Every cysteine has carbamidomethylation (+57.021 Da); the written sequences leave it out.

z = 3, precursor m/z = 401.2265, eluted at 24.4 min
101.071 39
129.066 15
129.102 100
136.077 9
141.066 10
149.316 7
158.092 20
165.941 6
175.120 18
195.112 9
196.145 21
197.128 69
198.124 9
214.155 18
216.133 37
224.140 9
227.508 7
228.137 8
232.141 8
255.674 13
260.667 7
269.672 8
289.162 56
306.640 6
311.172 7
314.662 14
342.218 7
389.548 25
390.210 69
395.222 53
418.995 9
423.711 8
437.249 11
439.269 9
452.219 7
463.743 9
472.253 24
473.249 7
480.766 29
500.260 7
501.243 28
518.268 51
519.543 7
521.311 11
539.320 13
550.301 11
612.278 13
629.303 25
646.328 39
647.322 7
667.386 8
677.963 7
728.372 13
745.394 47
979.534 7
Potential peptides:
1) QLSKVQQTGGR [firm, 99%]
PTMs: none | Monoisotopic mass: 1200.6575 Da | Explained intensity: 62% | Cleavages seen: 9 of 10 | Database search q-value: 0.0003 | Source protein: Prohibitin-2 (PHB2, P50085) | Protein positions: 18-28 | Precursor neutral mass: 1200.658 Da
Matched peaks: {"390.21": "y4", "289.16": "y3", "395.22": "p-H2O^3+", "518.27": "y5", "745.39": "y7", "646.33": "y6", "101.07": "a1", "216.13": "internal SK", "480.77": "y9^2+", "501.24": "y5-NH3", "629.30": "y6-NH3", "472.25": "y9-NH3^2+", "158.09": "y1-NH3", "175.12": "y1", "214.16": "a2", "314.66": "y6-H2O^2+", "539.32": "b5-NH3", "728.37": "y7-NH3", "437.25": "y8^2+", "224.14": "b2-H2O", "439.27": "b4-H2O", "198.12": "internal SK-H2O", "667.39": "b6-NH3", "228.14": "internal VQ", "232.14": "y2", "269.67": "b5-H2O^2+", "311.17": "b3-H2O", "500.26": "y5-H2O"}

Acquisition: Taxonomy: Saccharomyces cerevisiae. Sample details: material: mitochondria. Proteolysis: trypsin. What were the spectra measured on? Orbitrap Exploris 480.